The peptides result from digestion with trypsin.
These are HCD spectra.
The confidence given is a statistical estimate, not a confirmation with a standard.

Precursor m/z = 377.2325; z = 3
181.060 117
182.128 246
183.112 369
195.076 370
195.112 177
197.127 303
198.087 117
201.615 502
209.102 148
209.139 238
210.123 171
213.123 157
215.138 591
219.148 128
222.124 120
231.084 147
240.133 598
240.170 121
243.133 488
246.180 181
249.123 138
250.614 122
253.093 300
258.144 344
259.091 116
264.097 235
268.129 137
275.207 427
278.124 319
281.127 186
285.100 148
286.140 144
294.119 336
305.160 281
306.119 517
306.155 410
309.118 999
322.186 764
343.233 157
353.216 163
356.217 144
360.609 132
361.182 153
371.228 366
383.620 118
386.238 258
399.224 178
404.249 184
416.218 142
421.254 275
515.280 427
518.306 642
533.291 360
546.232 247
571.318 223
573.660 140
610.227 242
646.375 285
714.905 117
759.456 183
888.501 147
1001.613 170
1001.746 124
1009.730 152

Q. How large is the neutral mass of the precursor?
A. A neutral mass of 1128.676 Da follows from (m/z − 1.00728) × 3.

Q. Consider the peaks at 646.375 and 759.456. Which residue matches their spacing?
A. Gap: 113.081 | Match: leucine or isoleucine (L/I) | Residue mass: 113.084

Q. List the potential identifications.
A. IKELLEEKK
Posterior probability: 0.99

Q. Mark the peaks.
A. 275.207: y2, 404.249: y3, 533.291: y4, 646.375: y5, 759.456: y6, 888.501: y7, 371.228: b3, 386.238: y3-H2O, 515.280: y4-H2O, 258.144: y4-H2O++, 353.216: b3-H2O, 343.233: a3

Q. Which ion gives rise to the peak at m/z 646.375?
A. The annotation at m/z 646.375 is y5, which stands for the last 5 residues (LEEKK), charge 1+.

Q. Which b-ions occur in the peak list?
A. b3.

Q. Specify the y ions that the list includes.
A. y2, y3, y4, y5, y6 and y7.